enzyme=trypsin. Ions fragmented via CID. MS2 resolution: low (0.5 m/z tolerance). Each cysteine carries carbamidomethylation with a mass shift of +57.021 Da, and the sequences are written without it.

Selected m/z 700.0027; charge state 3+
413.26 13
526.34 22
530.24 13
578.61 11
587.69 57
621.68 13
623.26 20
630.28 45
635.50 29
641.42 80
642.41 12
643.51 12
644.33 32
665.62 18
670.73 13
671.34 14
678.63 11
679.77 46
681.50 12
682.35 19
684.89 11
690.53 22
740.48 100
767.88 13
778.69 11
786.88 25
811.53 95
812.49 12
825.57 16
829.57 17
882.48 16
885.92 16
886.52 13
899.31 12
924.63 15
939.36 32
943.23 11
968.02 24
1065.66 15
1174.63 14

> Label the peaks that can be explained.
413.26: y3 | 526.34: y4 | 530.24: b9++ | 587.69: b10++ | 635.50: b11-H2O++ | 641.42: y5 | 642.41: y5 13C | 644.33: b11++ | 679.77: b12++ | 740.48: y6 | 767.88: y13++ | 786.88: b14++ | 811.53: y7 | 812.49: y7 13C | 825.57: y14++ | 882.48: y15++ | 924.63: y8 | 939.36: y16++ | 968.02: y17++ | 1174.63: b10

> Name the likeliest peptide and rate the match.
YGNNDDR[Label:13C(6)15N(4)]VDDIAVDLVER[Label:13C(6)15N(4)] 0.99